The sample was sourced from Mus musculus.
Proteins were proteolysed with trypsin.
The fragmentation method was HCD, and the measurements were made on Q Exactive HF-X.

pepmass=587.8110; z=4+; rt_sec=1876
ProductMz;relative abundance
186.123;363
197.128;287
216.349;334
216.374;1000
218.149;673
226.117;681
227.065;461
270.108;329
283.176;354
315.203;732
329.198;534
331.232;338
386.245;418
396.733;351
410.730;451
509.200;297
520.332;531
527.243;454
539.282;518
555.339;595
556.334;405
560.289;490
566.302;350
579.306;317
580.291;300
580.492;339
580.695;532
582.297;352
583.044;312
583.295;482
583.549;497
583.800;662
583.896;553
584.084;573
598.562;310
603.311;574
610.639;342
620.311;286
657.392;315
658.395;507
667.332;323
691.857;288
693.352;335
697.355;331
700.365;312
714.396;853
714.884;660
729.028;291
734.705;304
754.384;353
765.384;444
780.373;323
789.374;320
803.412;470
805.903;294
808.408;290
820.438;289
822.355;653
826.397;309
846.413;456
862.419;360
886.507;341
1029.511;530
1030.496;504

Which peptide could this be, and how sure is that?
LLRHHYEQQQEDLARNLGK 0.99

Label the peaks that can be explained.
| m/z | ion |
|---|---|
| 658.395 | y6 |
| 386.245 | y7++ |
| 886.507 | y8 |
| 700.365 | y12++ |
| 846.413 | y14++ |
| 520.332 | b4 |
| 657.392 | b5 |
| 329.198 | b5++ |
| 410.730 | b6++ |
| 539.282 | b8++ |
| 603.311 | b9++ |
| 667.332 | b10++ |
| 789.374 | b12++ |
| 734.705 | b18+++ |
| 186.123 | y2-H2O |
| 691.857 | y12-NH3++ |
| 780.373 | b12-H2O++ |
| 583.549 | p-NH3++++ |
| 583.800 | p-NH3++++ iso1 |

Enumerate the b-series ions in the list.
b4, b5, b6, b8, b9, b10, b12 and b18.

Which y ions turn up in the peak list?
y6, y7, y8, y12 and y14.

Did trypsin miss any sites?
It contains 2, located after R3 and R15.

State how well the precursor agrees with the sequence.
theoretical_mz=587.8109; error=+0.2 ppm.